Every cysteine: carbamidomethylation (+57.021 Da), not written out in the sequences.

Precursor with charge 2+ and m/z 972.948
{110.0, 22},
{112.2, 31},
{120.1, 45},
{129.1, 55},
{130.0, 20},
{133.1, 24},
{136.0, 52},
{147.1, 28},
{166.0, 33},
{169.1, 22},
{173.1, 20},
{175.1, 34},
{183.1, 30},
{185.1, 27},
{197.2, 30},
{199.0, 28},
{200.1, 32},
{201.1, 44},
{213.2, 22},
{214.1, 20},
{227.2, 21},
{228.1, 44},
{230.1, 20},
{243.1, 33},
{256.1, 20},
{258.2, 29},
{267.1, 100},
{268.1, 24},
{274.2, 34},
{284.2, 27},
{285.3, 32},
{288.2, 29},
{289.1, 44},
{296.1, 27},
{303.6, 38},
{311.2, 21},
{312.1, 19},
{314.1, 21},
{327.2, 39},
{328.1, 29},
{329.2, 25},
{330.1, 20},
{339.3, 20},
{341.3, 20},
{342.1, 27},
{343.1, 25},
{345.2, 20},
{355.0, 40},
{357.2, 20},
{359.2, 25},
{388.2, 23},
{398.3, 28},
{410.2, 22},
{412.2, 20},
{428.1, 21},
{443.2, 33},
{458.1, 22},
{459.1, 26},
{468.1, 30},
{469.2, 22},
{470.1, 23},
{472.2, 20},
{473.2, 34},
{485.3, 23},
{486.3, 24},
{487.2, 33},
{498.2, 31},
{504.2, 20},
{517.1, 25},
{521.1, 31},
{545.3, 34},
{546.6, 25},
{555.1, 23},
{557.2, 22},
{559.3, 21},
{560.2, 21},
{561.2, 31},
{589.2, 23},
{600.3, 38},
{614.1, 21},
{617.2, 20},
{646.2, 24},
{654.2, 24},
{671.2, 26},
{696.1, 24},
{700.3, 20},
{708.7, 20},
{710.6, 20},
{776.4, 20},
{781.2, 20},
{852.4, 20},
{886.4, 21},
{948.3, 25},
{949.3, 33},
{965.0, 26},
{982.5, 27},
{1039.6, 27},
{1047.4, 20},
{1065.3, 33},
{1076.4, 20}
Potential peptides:
1. SGECSPYANVILCAGVTF (low)
2. SGECSPYANVIICAGVTF (very low)
The sequence fits with Ile and with Leu.
What each peak is for the first candidate: 166.0 -> y1; 267.1 -> y2; 654.2 -> y6; 274.2 -> b3; 521.1 -> b5; 781.2 -> b7; 852.4 -> b8; 1065.3 -> b10; 256.1 -> b3-H2O; 948.3 -> b9-H2O; 1047.4 -> b10-H2O; 120.1 -> imm. F; 136.0 -> imm. Y

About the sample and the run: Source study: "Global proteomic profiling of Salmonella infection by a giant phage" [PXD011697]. The sample was taken from Salmonella phage SPN3US. Sample conditions: material: cells; medium: M9CA medium with glucose. The proteins had been digested by trypsin. Mass spectrometer: Orbitrap Fusion Lumos. Low-resolution MS/MS; allow 0.5 m/z on fragment masses.